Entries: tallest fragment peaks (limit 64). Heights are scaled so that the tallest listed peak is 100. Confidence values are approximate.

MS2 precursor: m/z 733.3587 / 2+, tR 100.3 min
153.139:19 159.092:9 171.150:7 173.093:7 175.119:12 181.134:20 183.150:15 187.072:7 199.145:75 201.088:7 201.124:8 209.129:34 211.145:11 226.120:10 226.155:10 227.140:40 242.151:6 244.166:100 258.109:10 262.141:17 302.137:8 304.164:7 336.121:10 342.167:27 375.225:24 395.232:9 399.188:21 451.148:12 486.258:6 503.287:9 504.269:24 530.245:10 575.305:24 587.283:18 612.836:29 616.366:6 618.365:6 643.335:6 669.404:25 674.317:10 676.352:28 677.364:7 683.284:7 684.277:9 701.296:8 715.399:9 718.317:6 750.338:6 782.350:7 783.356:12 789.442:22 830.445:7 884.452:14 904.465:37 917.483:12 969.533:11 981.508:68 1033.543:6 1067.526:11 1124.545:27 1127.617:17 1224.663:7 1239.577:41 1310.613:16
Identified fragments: y(2) (262.141); y(3) (375.225); y(4) (504.269); y(5) (575.305); y(6) (676.352); y(7) (789.442); y(8) (904.465); y(9) (1067.526); y(10) (1124.545); y(11) (1239.577); y(12) (1310.613); b(2) (227.140); b(3) (342.167); b(4) (399.188); y(4)-H2O (486.258); b(2)-H2O (209.129); a(2) (199.145); TA internal (173.093); AD internal (187.072); AE internal (201.088); TAE internal (302.137); DGY internal (336.121); DGYD internal (451.148)
Best candidate: (ac)-LADGYDLTAELDK, probability 0.85
Mods: acetylation on the N-terminus | Bond coverage: 11 of 12 | Order taken from the database: D12-K13

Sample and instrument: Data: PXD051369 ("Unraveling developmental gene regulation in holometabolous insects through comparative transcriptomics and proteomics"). The sample is from Bombyx mori. Experimental condition: material: whole animal; time: pupa, day 3 post-pupation; stage: pupa. Enzymatic digestion was performed using trypsin. Instrument: Orbitrap Exploris 480; fragmentation: HCD.